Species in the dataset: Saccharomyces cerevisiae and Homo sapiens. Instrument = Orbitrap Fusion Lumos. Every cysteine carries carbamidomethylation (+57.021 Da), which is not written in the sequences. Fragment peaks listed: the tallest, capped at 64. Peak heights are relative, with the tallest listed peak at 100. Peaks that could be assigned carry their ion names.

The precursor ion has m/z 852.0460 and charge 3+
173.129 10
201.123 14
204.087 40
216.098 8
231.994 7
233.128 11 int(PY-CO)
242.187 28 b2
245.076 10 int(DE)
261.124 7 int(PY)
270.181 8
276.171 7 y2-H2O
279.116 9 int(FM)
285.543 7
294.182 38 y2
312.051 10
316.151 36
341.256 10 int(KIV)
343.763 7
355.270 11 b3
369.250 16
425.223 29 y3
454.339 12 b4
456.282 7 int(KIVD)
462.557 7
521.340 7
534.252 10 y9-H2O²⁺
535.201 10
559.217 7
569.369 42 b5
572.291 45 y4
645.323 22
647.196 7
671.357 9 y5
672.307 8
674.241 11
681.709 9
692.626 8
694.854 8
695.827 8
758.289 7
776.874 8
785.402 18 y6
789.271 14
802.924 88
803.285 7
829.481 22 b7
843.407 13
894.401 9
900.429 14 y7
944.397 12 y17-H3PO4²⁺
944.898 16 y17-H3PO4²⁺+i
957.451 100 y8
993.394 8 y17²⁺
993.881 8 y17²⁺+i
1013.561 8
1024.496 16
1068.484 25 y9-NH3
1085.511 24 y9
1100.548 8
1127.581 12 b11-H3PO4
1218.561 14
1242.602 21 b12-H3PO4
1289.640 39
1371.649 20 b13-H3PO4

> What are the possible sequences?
{"LKIVDPYGGS[+79.9663]DDEQGDNVFMFK": 0.99}

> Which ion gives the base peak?
The signal at m/z 957.451 is annotated y8: the last 8 residues (GDNVFMFK), charge 1+.